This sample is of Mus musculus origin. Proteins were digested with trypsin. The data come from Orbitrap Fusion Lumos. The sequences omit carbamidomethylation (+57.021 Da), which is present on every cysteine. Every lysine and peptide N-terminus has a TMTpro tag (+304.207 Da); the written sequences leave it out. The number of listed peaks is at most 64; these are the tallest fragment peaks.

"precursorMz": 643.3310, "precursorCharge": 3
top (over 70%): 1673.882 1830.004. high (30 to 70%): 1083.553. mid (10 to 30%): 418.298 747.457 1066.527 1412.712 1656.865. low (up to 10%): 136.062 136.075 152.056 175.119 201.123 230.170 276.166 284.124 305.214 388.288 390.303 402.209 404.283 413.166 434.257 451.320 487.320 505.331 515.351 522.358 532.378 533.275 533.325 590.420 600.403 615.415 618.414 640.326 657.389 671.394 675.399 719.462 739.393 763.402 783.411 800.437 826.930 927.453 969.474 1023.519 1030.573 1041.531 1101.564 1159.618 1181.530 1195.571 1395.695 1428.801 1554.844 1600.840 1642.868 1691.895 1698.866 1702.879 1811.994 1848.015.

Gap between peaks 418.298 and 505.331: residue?
The spacing of 87.033 matches serine (S), whose residue mass is 87.032.

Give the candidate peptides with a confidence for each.
- ISLEPGEELRGS(+79.97)TR (very high, 98%)

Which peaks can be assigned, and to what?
{"175.12": "y1", "276.17": "y2", "284.12": "EPG internal", "305.21": "tag ion", "390.30": "a1", "402.21": "y4-H3PO4", "413.17": "EPGE internal", "418.30": "b1", "487.32": "b2-H2O", "505.33": "b2", "590.42": "a3", "600.40": "b3-H2O", "618.41": "b3", "671.39": "y6-H3PO4", "719.46": "a4", "747.46": "b4", "800.44": "y7-H3PO4", "1030.57": "b7", "1083.55": "y10-H3PO4", "1159.62": "b8", "1181.53": "y10", "1412.71": "y13-H3PO4", "1428.80": "b10", "1554.84": "b12-H3PO4"}

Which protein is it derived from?
Adhesion G protein-coupled receptor A2 (Adgra2, Q91ZV8), residues 962 to 975.

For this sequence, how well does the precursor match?
The calculated value is m/z 643.3318, and the resulting error is -1.3 ppm.